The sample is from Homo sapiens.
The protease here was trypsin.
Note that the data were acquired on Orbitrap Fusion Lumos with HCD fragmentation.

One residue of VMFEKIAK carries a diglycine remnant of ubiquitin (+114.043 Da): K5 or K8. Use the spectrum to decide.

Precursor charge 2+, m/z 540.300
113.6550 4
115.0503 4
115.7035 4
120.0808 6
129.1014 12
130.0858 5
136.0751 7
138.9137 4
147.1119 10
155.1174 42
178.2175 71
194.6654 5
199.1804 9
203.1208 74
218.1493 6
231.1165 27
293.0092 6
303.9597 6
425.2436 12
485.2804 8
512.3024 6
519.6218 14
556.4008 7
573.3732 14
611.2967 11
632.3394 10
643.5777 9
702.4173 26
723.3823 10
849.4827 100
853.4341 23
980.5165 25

The position is K5, as in VMFEK(gg)IAK. Fits K5, not K8: y1+ at 147.1119 and y2+ at 218.1493.

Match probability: 99%
Marked peaks: y1+ at 147.1119 | y2+ at 218.1493 | y4+ at 573.3732 | y5+ at 702.4173 | y6+ at 849.4827 | y6++ at 425.2436 | y7+ at 980.5165 | b2+ at 231.1165 | y1-H2O+ at 129.1014 | y1-NH3+ at 130.0858 | a2+ at 203.1208 | internal-FEK(gg)I at 632.3394 | Imm-F at 120.0808